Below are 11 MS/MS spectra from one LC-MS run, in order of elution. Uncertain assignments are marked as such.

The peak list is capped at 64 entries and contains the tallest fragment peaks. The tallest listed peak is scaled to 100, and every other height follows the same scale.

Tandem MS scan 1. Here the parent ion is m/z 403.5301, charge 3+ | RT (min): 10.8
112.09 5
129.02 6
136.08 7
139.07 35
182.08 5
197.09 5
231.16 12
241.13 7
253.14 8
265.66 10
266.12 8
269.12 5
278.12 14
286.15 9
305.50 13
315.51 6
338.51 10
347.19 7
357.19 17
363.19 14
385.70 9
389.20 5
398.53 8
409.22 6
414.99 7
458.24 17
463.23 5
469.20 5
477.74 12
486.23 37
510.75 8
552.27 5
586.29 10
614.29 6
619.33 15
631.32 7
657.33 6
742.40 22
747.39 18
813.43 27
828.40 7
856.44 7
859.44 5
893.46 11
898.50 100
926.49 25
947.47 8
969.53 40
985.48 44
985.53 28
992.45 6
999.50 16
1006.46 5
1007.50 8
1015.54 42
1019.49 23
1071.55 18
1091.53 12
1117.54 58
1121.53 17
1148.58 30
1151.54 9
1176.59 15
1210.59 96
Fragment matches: nothing assigned
Top hit: not identified
Precursor neutral mass: 1207.568 Da

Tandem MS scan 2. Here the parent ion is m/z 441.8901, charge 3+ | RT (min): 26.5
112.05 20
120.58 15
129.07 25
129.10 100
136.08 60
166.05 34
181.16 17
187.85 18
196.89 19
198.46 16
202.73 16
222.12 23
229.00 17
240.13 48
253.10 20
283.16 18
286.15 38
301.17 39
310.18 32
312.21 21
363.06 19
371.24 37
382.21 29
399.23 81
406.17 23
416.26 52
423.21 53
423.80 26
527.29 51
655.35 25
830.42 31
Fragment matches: b3 = 399.23, immonium Y = 136.08, b4 = 527.29, b2 = 286.15, a3 = 371.24, y2 = 310.18, b3-NH3 = 382.21, b5 = 655.35
Top hit: REIQQTEEKY
Estimated probability: 0.95
Precursor neutral mass: 1322.648 Da

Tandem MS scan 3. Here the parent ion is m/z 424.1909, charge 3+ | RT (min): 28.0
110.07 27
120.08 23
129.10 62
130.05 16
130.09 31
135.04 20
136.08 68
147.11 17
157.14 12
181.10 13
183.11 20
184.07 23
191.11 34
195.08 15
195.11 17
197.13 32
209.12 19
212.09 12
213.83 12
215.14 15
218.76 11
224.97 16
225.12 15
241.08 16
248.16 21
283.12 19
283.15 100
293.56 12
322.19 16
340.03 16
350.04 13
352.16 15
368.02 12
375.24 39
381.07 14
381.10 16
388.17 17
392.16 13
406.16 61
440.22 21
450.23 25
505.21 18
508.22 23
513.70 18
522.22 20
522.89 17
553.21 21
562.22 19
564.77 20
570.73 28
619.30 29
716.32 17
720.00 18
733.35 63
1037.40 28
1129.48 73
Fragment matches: nothing assigned
Top hit: no confident match
Precursor neutral mass: 1269.551 Da

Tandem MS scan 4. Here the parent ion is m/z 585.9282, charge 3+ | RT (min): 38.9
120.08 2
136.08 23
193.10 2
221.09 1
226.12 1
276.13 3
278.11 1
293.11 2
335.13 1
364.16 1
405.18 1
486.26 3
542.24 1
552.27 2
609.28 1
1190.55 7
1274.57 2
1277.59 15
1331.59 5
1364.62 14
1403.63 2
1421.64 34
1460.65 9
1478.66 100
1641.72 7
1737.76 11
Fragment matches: nothing assigned
Top hit: unknown
Precursor neutral mass: 1754.763 Da

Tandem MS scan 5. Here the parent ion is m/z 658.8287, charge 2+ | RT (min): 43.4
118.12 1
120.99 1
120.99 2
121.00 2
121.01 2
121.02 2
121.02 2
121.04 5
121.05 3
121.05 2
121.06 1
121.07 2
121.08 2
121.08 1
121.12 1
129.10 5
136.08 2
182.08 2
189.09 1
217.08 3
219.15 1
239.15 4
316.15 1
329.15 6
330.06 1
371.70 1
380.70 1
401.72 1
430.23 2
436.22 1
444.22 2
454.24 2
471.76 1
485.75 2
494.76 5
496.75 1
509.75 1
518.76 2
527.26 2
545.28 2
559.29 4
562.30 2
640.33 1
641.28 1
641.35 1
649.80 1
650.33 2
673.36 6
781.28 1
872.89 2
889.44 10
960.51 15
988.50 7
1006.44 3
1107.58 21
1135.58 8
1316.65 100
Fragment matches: precursor = 1316.65, a10 = 1107.58, a9 = 960.51, b8 = 889.44, b10 = 1135.58, b9 = 988.50, y2 = 329.15, b6 = 673.36, b9^2 = 494.76, b10-H2O^2 = 559.29, y1 = 182.08, b9-H2O^2 = 485.75, b5-H2O = 527.26, immonium Y = 136.08, b4 = 444.22, b8-H2O^2 = 436.22, SEV internal = 316.15, b7-H2O^2 = 371.70, b7^2 = 380.70
Top hit: REGTTKSEVFY
Estimated probability: 0.95
Precursor neutral mass: 1315.643 Da

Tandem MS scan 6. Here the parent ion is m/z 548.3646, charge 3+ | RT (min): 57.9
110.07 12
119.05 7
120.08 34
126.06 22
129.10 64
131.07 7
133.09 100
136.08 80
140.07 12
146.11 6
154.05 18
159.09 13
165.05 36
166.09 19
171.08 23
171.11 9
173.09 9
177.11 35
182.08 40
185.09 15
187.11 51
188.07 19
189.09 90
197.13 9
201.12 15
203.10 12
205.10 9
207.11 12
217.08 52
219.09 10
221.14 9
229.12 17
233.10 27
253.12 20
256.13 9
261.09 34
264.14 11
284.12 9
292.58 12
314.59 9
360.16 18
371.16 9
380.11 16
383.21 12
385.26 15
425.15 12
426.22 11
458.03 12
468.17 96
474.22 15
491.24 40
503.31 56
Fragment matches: nothing assigned
Top hit: unassigned
Precursor neutral mass: 1642.072 Da

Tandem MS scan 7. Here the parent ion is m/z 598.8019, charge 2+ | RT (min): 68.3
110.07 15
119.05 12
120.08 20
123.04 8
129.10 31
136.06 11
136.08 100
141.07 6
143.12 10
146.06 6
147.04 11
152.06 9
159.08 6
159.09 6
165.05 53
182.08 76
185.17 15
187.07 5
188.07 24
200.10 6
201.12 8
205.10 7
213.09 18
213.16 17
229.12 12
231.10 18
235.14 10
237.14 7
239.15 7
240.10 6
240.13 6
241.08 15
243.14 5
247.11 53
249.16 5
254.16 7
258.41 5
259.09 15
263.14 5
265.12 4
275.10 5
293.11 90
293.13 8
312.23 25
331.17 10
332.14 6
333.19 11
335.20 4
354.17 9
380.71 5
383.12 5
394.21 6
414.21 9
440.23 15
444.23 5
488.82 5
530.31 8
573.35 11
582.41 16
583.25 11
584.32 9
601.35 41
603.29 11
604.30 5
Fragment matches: nothing assigned
Top hit: unknown
Precursor neutral mass: 1195.589 Da

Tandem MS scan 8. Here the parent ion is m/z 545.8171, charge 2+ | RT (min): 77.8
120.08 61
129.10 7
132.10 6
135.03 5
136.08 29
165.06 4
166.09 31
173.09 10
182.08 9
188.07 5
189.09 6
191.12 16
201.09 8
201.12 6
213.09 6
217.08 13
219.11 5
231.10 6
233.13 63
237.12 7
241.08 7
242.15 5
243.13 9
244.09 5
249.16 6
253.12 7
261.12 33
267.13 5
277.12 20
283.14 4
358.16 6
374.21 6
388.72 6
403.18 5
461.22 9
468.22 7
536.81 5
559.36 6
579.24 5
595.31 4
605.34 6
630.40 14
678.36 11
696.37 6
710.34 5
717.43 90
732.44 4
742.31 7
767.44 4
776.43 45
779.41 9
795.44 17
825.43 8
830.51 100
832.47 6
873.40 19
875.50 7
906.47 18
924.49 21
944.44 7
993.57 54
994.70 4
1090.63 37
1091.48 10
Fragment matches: y8 = 830.51, y7 = 717.43, a2 = 233.13, y9 = 993.57, precursor = 1090.63, b2 = 261.12, immonium Y = 136.08, y6 = 630.40, AT internal = 173.09, b3 = 374.21, y5 = 559.36, y1 = 132.10, LS internal = 201.12, precursor-H2O^2 = 536.81
Top hit: PYLSAVRATL
Estimated probability: 0.98
Precursor neutral mass: 1089.620 Da

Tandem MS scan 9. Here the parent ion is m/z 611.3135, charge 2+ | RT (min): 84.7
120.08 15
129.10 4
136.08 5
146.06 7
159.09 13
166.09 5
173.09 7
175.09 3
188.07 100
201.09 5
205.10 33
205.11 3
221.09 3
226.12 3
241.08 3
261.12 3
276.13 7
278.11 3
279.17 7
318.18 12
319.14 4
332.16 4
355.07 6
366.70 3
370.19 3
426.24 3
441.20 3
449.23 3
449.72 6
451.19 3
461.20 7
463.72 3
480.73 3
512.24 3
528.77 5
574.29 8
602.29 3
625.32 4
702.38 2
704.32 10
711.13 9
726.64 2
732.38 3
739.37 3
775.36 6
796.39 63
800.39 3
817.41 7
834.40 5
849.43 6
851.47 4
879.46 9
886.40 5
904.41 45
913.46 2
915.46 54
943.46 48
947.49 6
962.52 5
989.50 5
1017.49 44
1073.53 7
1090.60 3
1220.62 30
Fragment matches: b7 = 796.39, a8 = 915.46, b8 = 943.46, immonium F = 120.08, b8-CH4SO = 879.46, y2 = 279.17, b9^2 = 528.77, y1 = 166.09, NGF internal = 319.14, b5 = 625.32, b3 = 441.20, y3 = 426.24, b6^2 = 370.19, b4 = 512.24, b8-NH3^2 = 463.72, b6 = 739.37
Top hit: RM(ox)HAINGFLF
Estimated probability: 0.99
Precursor neutral mass: 1220.612 Da
Likely also present: AEDKPYAELW (2+), giving b2 = 201.09, y1 = 205.10, y2 = 318.18, b6 = 704.32, b7 = 775.36, b8 = 904.41, b9 = 1017.49

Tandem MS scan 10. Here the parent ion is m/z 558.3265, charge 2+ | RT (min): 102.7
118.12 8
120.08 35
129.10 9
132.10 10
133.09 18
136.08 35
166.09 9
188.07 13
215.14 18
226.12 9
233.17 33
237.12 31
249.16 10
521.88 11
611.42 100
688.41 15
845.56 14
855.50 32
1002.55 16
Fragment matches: nothing assigned
Top hit: no confident match
Precursor neutral mass: 1114.638 Da

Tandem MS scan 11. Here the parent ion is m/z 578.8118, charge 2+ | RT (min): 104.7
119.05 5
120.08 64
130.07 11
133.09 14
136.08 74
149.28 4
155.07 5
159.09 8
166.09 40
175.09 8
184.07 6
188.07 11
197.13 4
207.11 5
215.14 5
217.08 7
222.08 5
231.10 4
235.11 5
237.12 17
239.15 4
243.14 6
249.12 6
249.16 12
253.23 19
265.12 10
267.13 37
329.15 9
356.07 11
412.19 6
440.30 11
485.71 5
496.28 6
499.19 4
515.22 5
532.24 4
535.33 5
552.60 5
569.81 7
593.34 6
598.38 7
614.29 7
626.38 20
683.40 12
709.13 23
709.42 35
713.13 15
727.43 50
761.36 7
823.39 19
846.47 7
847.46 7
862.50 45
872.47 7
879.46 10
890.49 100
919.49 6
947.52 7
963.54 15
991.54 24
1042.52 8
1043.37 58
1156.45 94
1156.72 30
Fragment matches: b7 = 890.49, immonium Y = 136.08, immonium F = 120.08, b6 = 727.43, a7 = 862.50, y1 = 166.09, y2 = 267.13, b6-H2O = 709.42, b8 = 991.54, b5 = 626.38, TY-CO internal = 237.12, a8 = 963.54, b4 = 440.30, TY internal = 265.12, immonium W = 159.09, precursor-H2O^2 = 569.81, b7-H2O = 872.47, y2-H2O = 249.12, b8^2 = 496.28, y3-H2O = 412.19, b2-NH3 = 239.15
Top hit: RVLAWTYTF
Estimated probability: 0.90
Precursor neutral mass: 1155.609 Da

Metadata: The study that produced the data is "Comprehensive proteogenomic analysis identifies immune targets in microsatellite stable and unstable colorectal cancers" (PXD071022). Origin (species): Homo sapiens. Frozen tumour tissue was homogenised and lysed in CHAPS. MHC I complexes were immunoprecipitated with W6/32, eluted with acid and peptides desalted on C18 stage tips. Runs used a nanoLC Aurora 25 cm C18 column with a 106 min gradient on an Orbitrap Ascend in DDA mode. The sample: material: primary tumor tissue (sigmoid colon); clinical group: colon adenocarcinoma; extract: HLA class I peptides (W6/32 immunoprecipitation). The experiment did not involve protease digestion of the sample. The data come from Orbitrap Ascend.